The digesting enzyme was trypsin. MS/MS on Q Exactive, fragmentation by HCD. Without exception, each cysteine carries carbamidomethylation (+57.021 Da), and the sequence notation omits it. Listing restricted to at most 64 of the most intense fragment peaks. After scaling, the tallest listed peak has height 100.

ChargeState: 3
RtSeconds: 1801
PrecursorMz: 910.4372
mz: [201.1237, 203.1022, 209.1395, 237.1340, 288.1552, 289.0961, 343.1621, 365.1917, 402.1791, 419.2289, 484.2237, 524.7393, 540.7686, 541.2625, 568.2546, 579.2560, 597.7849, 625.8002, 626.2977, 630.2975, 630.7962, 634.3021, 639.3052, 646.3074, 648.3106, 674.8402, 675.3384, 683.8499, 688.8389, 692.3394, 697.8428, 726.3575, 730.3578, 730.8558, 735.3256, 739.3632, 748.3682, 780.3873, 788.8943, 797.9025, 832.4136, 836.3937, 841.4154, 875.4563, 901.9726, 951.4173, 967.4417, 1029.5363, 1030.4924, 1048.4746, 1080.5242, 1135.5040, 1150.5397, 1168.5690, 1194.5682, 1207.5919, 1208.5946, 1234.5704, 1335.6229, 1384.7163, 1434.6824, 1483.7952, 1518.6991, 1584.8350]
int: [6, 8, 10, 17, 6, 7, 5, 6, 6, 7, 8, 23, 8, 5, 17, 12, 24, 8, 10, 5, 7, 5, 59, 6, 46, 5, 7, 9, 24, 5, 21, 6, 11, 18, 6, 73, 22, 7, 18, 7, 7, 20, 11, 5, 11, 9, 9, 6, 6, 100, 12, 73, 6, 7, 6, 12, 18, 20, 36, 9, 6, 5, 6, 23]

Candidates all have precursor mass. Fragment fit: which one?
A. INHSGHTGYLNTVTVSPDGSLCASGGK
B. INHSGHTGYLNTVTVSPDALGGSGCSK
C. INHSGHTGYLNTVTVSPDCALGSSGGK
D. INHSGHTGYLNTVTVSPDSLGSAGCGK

A

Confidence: 99%
Fragment matches:
  419.23 y5
  579.26 y6
  692.34 y7
  836.39 y9
  951.42 y10
  1048.47 y11
  524.74 y11++
  1135.50 y12
  568.25 y12++
  1234.57 y13
  1335.62 y14
  1434.68 y15
  365.19 b3
  646.31 b6
  967.44 b9
  484.22 b9++
  1080.52 b10
  540.77 b10++
  1194.57 b11
  597.78 b11++
  648.31 b12++
  697.84 b13++
  748.37 b14++
  797.90 b15++
  841.42 b16++
  1518.70 y16-NH3
  639.31 b12-H2O++
  688.84 b13-H2O++
  739.36 b14-H2O++
  788.89 b15-H2O++
  832.41 b16-H2O++
  201.12 internal TV
  288.16 internal TVS